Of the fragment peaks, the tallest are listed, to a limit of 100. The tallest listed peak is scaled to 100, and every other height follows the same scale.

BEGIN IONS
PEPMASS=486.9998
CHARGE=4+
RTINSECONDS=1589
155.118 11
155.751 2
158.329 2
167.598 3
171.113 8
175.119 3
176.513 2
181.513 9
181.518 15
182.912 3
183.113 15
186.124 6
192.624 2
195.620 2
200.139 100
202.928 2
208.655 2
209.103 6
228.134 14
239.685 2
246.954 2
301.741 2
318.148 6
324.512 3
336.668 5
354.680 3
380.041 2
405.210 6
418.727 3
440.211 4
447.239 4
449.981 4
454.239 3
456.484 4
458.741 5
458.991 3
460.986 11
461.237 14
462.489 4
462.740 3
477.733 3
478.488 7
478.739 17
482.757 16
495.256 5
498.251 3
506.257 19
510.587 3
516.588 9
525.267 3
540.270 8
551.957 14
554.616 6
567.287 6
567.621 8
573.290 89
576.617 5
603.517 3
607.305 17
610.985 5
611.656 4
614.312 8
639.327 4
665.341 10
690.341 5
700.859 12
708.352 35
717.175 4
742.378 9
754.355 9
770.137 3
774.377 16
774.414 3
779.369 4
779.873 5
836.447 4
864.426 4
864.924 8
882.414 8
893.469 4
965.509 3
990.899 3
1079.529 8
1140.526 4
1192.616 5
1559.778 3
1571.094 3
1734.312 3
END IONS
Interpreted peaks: 175.119: y1, 405.210: y3, 506.257: y4, 607.305: y5, 708.352: y6, 354.680: y6(2+), 836.447: y7, 418.727: y7(2+), 893.469: y8, 447.239: y8(2+), 482.757: y9(2+), 1079.529: y10, 540.270: y10(2+), 1192.616: y11, 665.341: y12(2+), 700.859: y13(2+), 774.377: y14(2+), 516.588: y14(3+), 573.290: y16(3+), 610.985: y17(3+), 228.134: b2, 690.341: y6-H2O, 742.378: y14-CH4SO(2+), 200.139: a2, 171.113: IG internal, 186.124: GK internal, 209.103: AH internal, 318.148: GIM[+15.9949] internal
What it could be: {"NIGIM[+15.9949]AHIDAGKTTTTER": 0.99}
Mods: oxidation on M5
Elemental formula: C80H137N25O29S
From protein: Elongation factor G, chloroplastic (CHLRE_02g076250v5, A0A2K3E076)
Residues: 90-107
Residues the ladder does not order: G3-I4, T16-E17

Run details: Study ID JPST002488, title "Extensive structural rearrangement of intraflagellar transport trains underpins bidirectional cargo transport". Organism(s): Chlamydomonas reinhardtii. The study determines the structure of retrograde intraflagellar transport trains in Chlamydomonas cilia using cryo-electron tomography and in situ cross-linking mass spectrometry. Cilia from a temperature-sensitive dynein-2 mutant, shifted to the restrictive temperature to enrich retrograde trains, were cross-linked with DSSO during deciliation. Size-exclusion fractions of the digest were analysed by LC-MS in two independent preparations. Conditions of this sample: strain: CC-4422 (dhc1b-3, mt+); genotype: dhc1b-3 temperature-sensitive dynein-2 heavy chain mutant; material: cilia; treatment: 34 °C for 10 hours, in situ DSSO cross-linking; medium: Tris-acetate-phosphate (TAP); extract: DSSO cross-linked peptides, size exclusion chromatography fraction; fraction: SEC C4. Cleavage enzyme: trypsin. The spectra were recorded on Orbitrap Eclipse.